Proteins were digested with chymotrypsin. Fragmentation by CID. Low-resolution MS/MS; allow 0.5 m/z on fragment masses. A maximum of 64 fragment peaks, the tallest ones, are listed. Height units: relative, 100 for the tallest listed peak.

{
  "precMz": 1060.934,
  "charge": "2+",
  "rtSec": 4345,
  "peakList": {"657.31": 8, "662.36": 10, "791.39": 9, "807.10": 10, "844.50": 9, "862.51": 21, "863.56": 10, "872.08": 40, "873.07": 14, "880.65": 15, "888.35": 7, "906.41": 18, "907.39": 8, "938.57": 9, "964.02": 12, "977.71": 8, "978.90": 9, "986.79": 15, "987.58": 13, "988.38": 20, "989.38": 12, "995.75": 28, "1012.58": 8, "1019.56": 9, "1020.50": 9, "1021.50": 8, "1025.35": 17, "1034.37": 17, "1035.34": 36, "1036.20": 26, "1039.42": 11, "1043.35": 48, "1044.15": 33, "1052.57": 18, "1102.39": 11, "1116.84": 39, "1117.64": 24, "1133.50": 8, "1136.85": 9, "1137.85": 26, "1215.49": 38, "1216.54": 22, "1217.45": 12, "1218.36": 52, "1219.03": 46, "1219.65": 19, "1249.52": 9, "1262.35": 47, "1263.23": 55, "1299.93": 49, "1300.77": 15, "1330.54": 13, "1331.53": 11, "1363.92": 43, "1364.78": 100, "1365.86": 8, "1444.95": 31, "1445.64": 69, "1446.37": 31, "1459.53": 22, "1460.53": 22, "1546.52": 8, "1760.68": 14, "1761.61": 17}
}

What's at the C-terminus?
Leucine or isoleucine, written L/I.

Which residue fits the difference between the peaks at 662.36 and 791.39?
Here the gap is 129.03, a match for glutamate (E) with its residue mass of 129.04.

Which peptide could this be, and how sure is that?
HTM(+15.99)DDNEENLDESTIDNL - confident, 99%

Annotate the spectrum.
662.36 y6 | 791.39 y7 +E | 906.41 y8 +D | 1019.56 y9 +L | 1133.50 y10 +N | 1262.35 y11 +E | 988.38 b8 | 1102.39 b9 +N | 1215.49 b10 +L | 1330.54 b11 +D | 1459.53 b12 +E | 1546.52 b13 +S | 1760.68 b15 +TI | 938.57 b16++ +D | 888.35 y8-H2O | 907.39 y8 isotope | 989.38 b8 isotope | 1216.54 b10 isotope | 1331.53 b11 isotope | 1460.53 b12 isotope | 1761.61 b15 isotope